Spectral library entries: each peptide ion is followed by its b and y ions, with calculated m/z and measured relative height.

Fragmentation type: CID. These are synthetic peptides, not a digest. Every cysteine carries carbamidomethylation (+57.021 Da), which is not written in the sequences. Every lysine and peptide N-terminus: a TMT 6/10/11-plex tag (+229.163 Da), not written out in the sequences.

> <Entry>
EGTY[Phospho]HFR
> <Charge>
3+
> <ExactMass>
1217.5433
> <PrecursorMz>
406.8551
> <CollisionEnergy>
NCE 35
<175.12, 20> (y1) / <230.13, 57> (y3^2+) / <322.19, 100> (y2) / <351.64, 19> (y4^2+) / <359.21, 23> (b1) / <402.17, 1> (y5^2+) / <416.23, 14> (b2) / <430.68, 22> (y6^2+) / <449.19, 36> (b5^2+) / <459.25, 42> (y3)
<517.28, 29> (b3) / <522.72, 19> (b6^2+) / <702.28, 12> (y4) / <760.31, 14> (b4) / <860.35, 1> (y6) / <897.37, 3> (b5)
//

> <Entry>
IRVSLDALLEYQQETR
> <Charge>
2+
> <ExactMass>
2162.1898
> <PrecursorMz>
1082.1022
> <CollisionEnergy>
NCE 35
<343.25, 1> (b1) / <499.36, 3> (b2) / <533.27, 1> (y4) / <533.76, 1> (y8^2+) / <549.35, 2> (b8^2+) / <598.42, 2> (b3) / <661.33, 1> (y5) / <670.41, 3> (b10^2+) / <685.46, 2> (b4) / <751.94, 2> (b11^2+)
<783.39, 2> (y13^2+) / <798.54, 5> (b5) / <815.97, 8> (b12^2+) / <824.39, 23> (y6) / <832.93, 1> (y14^2+) / <880.00, 4> (b13^2+) / <910.98, 11> (y15^2+) / <913.57, 96> (b6) / <944.52, 9> (b14^2+) / <953.43, 8> (y7)
<984.60, 5> (b7) / <995.05, 7> (b15^2+) / <1066.52, 5> (y8) / <1097.69, 2> (b8) / <1179.60, 4> (y9) / <1210.77, 4> (b9) / <1250.64, 100> (y10) / <1339.81, 17> (b10) / <1365.66, 3> (y11) / <1478.75, 2> (y12)
<1502.88, 2> (b11) / <1565.78, 5> (y13) / <1630.94, 2> (b12) / <1664.85, 2> (y14) / <1888.04, 8> (b14) / <1989.09, 3> (b15)
//

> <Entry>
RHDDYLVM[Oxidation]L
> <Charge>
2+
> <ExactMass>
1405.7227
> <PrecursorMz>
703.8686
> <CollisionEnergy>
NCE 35
<279.14, 11> (y2) / <377.20, 13> (b4^2+) / <378.21, 8> (y3) / <386.27, 3> (b1) / <458.73, 7> (b5^2+) / <491.29, 5> (y4) / <515.27, 27> (b6^2+) / <523.33, 7> (b2) / <564.80, 85> (b7^2+) / <638.36, 100> (b3)
<654.35, 15> (y5) / <753.38, 50> (b4) / <769.38, 2> (y6) / <916.45, 5> (b5) / <1021.47, 3> (y8) / <1029.53, 13> (b6) / <1128.60, 20> (b7)
//

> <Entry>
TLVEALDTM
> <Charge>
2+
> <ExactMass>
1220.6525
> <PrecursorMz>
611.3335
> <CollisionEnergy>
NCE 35
<251.11, 27> (y2) / <366.13, 27> (y3) / <479.22, 18> (y4) / <543.37, 27> (b3) / <550.25, 18> (y5) / <672.41, 27> (b4) / <679.30, 18> (y6) / <743.45, 55> (b5) / <856.53, 100> (b6) / <971.56, 73> (b7)
<1072.61, 9> (b8)
//

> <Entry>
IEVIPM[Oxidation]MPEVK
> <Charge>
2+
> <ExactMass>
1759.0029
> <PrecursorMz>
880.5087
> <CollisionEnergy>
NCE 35
<343.25, 6> (b1) / <376.28, 7> (y1) / <472.30, 27> (b2) / <475.34, 8> (y2) / <538.79, 1> (y7^2+) / <571.37, 51> (b3) / <684.45, 100> (b4) / <701.44, 25> (y4) / <781.50, 1> (b5) / <832.48, 5> (y5)
<928.54, 3> (b6) / <979.52, 2> (y6) / <1059.58, 8> (b7) / <1076.57, 80> (y7) / <1189.65, 11> (y8) / <1285.67, 3> (b9) / <1288.72, 6> (y9) / <1384.74, 3> (b10) / <1417.76, 5> (y10)
//

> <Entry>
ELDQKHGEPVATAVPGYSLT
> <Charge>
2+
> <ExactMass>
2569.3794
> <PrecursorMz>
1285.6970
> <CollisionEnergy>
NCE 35
<472.30, 2> (b2) / <587.32, 12> (b3) / <637.32, 51> (y6) / <715.38, 1> (b4) / <736.39, 5> (y7) / <796.45, 6> (b10^2+) / <831.96, 7> (b11^2+) / <882.49, 3> (b12^2+) / <908.47, 2> (y9) / <918.01, 24> (b13^2+)
<967.54, 53> (b14^2+) / <979.51, 2> (y10) / <1016.07, 3> (b15^2+) / <1044.58, 6> (b16^2+) / <1072.64, 7> (b5) / <1106.59, 2> (y19^2+) / <1126.11, 10> (b17^2+) / <1169.63, 7> (b18^2+) / <1175.63, 7> (y12) / <1209.70, 12> (b6)
<1226.17, 17> (b19^2+) / <1266.72, 2> (b7) / <1361.69, 3> (y14) / <1395.76, 30> (b8) / <1498.75, 4> (y15) / <1591.88, 12> (b10) / <1662.92, 9> (b11) / <1763.97, 3> (b12) / <1835.01, 11> (b13) / <1856.01, 1> (y16)
<1934.07, 100> (b14) / <1984.07, 6> (y17)
//

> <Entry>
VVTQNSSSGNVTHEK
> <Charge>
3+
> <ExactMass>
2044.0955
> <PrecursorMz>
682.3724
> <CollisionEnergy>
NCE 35
<321.69, 27> (y3^2+) / <329.24, 15> (b1) / <372.22, 20> (y4^2+) / <376.28, 45> (y1) / <421.75, 7> (y5^2+) / <428.31, 18> (b2) / <478.77, 2> (y6^2+) / <505.32, 68> (y2) / <507.28, 23> (y7^2+) / <529.35, 14> (b3)
<550.80, 11> (y8^2+) / <594.31, 13> (y9^2+) / <637.83, 20> (y10^2+) / <642.38, 86> (y3) / <657.41, 31> (b4) / <694.85, 7> (y11^2+) / <743.42, 100> (y4) / <758.88, 2> (y12^2+) / <770.90, 11> (b13^2+) / <771.46, 28> (b5)
<809.41, 14> (y13^2+) / <835.42, 41> (b14^2+) / <842.49, 12> (y5) / <858.49, 32> (b6) / <945.52, 40> (b7) / <956.54, 3> (y6) / <1013.56, 7> (y7) / <1032.55, 9> (b8) / <1089.57, 6> (b9) / <1100.59, 5> (y8)
<1187.62, 3> (y9) / <1203.62, 14> (b10) / <1274.65, 1> (y10) / <1302.69, 10> (b11) / <1388.70, 1> (y11) / <1403.73, 9> (b12)
//

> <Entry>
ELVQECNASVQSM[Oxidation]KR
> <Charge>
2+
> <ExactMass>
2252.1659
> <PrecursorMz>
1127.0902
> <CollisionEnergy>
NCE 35
<472.30, 33> (b2) / <571.37, 33> (b3) / <699.42, 33> (b4) / <828.47, 67> (b5) / <894.50, 33> (y5) / <947.99, 67> (y14^2+) / <1040.03, 67> (b14^2+) / <1080.60, 100> (y7) / <1102.54, 67> (b7) / <1173.58, 33> (b8)
<1425.71, 33> (y10) / <1682.82, 33> (y12)
//

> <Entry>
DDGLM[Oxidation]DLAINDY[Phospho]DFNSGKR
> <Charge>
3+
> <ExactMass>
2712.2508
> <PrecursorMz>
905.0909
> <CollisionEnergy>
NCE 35
<266.69, 2> (y2^2+) / <295.20, 6> (y3^2+) / <338.72, 7> (y4^2+) / <345.20, 20> (b1) / <395.74, 11> (y5^2+) / <460.22, 81> (b2) / <469.27, 100> (y6^2+) / <517.25, 8> (b3) / <526.79, 11> (y7^2+) / <532.38, 5> (y2)
<589.40, 9> (y3) / <630.33, 21> (b4) / <648.30, 76> (y8^2+) / <676.43, 9> (y4) / <705.82, 14> (y9^2+) / <762.84, 44> (y10^2+) / <777.37, 9> (b5) / <790.47, 12> (y5) / <819.38, 50> (y11^2+) / <854.90, 59> (y12^2+)
<892.39, 44> (b6) / <911.44, 43> (y13^2+) / <937.54, 12> (y6) / <968.95, 21> (y14^2+) / <1005.48, 21> (b7) / <1052.57, 7> (y7) / <1076.51, 27> (b8) / <1099.01, 4> (y16^2+) / <1127.52, 82> (y17^2+) / <1185.04, 13> (y18^2+)
<1189.60, 17> (b9) / <1270.08, 18> (b18^2+) / <1295.60, 6> (y8) / <1303.64, 7> (b10) / <1410.63, 5> (y9) / <1418.67, 26> (b11) / <1524.67, 10> (y10) / <1637.75, 3> (y11) / <1661.70, 1> (b12) / <1776.72, 10> (b13)
//

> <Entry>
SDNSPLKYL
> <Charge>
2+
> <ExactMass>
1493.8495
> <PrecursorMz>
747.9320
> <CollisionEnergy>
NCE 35
<317.20, 5> (b1) / <432.23, 44> (b2) / <546.27, 10> (b3) / <600.85, 100> (b7^2+) / <633.30, 14> (b4) / <652.42, 10> (y3) / <730.36, 5> (b5) / <765.51, 1> (y4) / <843.44, 6> (b6) / <862.56, 16> (y5)
<949.59, 6> (y6) / <1063.63, 16> (y7) / <1178.66, 2> (y8)
//

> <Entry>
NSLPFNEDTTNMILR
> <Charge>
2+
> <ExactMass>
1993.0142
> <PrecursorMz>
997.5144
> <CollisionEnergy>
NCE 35
<344.21, 12> (b1) / <401.29, 4> (y3) / <431.25, 31> (b2) / <532.33, 2> (y4) / <544.33, 48> (b3) / <546.77, 5> (y9^2+) / <603.79, 2> (y10^2+) / <641.38, 3> (b4) / <646.37, 3> (y5) / <725.85, 2> (y12^2+)
<747.42, 4> (y6) / <788.45, 15> (b5) / <825.91, 2> (y14^2+) / <848.47, 55> (y7) / <902.49, 7> (b6) / <963.49, 10> (y8) / <1031.54, 7> (b7) / <1092.54, 6> (y9) / <1146.56, 38> (b8) / <1206.58, 8> (y10)
<1247.61, 3> (b9) / <1348.66, 3> (b10) / <1353.65, 5> (y11) / <1450.70, 100> (y12) / <1462.70, 3> (b11) / <1563.78, 7> (y13) / <1593.74, 2> (b12) / <1650.82, 9> (y14) / <1706.83, 4> (b13) / <1819.91, 6> (b14)
//

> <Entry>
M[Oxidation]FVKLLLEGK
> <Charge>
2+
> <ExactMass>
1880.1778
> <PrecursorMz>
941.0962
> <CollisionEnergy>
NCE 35
<376.28, 20> (y1) / <377.21, 8> (b1) / <433.30, 100> (y2) / <524.27, 5> (b2) / <562.34, 45> (y3) / <603.89, 3> (b6^2+) / <623.34, 11> (b3) / <629.93, 7> (y7^2+) / <660.43, 4> (b7^2+) / <675.42, 46> (y4)
<679.46, 16> (y8^2+) / <724.95, 15> (b8^2+) / <753.00, 35> (y9^2+) / <788.51, 42> (y5) / <901.59, 36> (y6) / <980.60, 21> (b4) / <1093.68, 17> (b5) / <1206.77, 25> (b6) / <1258.85, 28> (y7) / <1319.85, 26> (b7)
<1357.92, 13> (y8) / <1448.90, 72> (b8) / <1504.99, 22> (y9) / <1505.92, 19> (b9)
//

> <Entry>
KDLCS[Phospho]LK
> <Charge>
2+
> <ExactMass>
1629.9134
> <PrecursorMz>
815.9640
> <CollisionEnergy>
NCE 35
<376.28, 30> (y1) / <488.29, 4> (b4^2+) / <489.36, 43> (y2) / <522.75, 2> (y6^2+) / <587.43, 51> (b1) / <628.33, 45> (b6^2+) / <656.36, 5> (y3) / <702.46, 100> (b2) / <929.47, 44> (y5) / <975.57, 8> (b4)
<1044.50, 60> (y6) / <1142.57, 2> (b5) / <1255.65, 4> (b6)
//